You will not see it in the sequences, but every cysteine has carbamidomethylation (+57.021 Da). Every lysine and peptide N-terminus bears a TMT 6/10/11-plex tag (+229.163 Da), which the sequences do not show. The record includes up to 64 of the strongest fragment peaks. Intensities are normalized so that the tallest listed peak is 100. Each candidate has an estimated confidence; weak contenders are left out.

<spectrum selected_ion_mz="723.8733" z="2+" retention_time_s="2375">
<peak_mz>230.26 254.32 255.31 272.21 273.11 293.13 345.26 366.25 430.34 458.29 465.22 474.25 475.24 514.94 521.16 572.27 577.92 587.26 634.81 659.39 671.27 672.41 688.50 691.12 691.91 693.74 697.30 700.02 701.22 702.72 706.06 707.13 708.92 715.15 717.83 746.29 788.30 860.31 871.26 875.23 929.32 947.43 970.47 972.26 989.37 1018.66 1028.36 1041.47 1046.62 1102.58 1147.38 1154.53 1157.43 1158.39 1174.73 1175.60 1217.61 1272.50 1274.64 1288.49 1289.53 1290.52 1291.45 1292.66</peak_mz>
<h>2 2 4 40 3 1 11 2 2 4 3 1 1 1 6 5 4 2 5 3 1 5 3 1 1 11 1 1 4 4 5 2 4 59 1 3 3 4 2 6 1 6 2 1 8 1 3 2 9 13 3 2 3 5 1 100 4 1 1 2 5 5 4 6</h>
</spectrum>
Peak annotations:
- y2 +PR, 272.21
- y5 +SVE, 587.26
- y6 +N, 701.22
- y7 +S, 788.30
- y8 +S, 875.23
- y9 +N, 989.37
- y10 +L, 1102.58
- b1 +D, 345.26
- b2 +L, 458.29
- b3 +N, 572.27
- b4 +S, 659.39
- b5 +S, 746.29
- b6 +N, 860.31
- b7 +S, 947.43
- b8 +V, 1046.62
- b9 +E, 1175.60
- b8-H2O, 1028.36
- b9-H2O, 1157.43
- b9-NH3, 1158.39
- p-H2O++, 715.15
Potential peptides:
  DLNSSNSVEPR, 0.99
Modified residues: only the fixed ones
Formula: C56[13C]4H100N17[15N]O23
Error: +0.5 ppm
Intensity explained: 70%
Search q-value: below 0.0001
Measured neutral mass: 1445.732 Da
Order taken from the database: P10-R11

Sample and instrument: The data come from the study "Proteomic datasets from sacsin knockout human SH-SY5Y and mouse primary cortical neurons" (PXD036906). The sample was sourced from Mus musculus. The peptides result from digestion with trypsin. The spectra were recorded with CID fragmentation. Fragment m/z values are accurate only to about 0.5.